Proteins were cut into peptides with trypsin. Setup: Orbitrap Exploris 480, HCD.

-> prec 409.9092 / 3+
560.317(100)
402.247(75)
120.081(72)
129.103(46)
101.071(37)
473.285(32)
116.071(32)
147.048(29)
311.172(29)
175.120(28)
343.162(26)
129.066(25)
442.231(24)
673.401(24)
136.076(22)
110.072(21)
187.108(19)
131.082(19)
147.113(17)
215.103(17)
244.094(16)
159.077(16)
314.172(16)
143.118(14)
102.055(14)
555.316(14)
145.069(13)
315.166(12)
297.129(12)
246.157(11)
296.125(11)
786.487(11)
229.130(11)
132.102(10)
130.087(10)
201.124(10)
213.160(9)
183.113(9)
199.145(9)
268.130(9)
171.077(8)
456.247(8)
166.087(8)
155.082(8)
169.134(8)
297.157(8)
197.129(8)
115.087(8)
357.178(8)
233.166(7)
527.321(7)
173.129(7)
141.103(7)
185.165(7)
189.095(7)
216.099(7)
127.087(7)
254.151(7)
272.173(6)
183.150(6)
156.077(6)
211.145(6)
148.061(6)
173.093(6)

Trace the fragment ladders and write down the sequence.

The precursor sits at m/z 409.9092 with charge 3+, so the neutral mass is 1226.706 Da.

y series from the C-terminal end, starting value H2O + H+ (19.018):
y1 175.120: +156.102 = R
y2 246.157: +71.037 = A
y(n) 402.247: +156.090 = possibly R, or G + V (order not shown)
y(n) 473.285: +71.038 = A
y(n) 560.317: +87.032 = S
y(n) 673.401: +113.084 = L/I
y(n) 786.487: +113.086 = L/I
Intact peptide (MH+) less the final y ion: 441.23 = a gap (residues unknown)

b ladder as read from the N-terminus, with a proton (1.007) as the base:
b(n) 129.066: +128.059 = possibly Q, or A + G (order not shown)
b(n) 244.094: +115.028 = D
b(n) 343.162: +99.068 = V
b(n) 442.231: +99.069 = V
b(n) 555.316: +113.085 = L/I

What the steps support is <gap 128.059>DVVLLSA<gap 156.090>AR; they leave the rest open. L is written for L/I.

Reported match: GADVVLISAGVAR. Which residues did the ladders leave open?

128.059 Da is GA, whose residues add up to 128.059.
156.090 Da is GV, whose residues add up to 156.090.
The peptide's calculated mass is 1226.698 Da.

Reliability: almost certain
Ions assigned:
101.071,a2
129.066,b2
175.120,y1
216.099,a3
229.130,y2-17
244.094,b3
246.157,y2
314.172,internal-DVV
315.166,a4
343.162,b4
402.247,y4
442.231,b5
473.285,y5
527.321,a6
555.316,b6
560.317,y6
673.401,y7
786.487,y8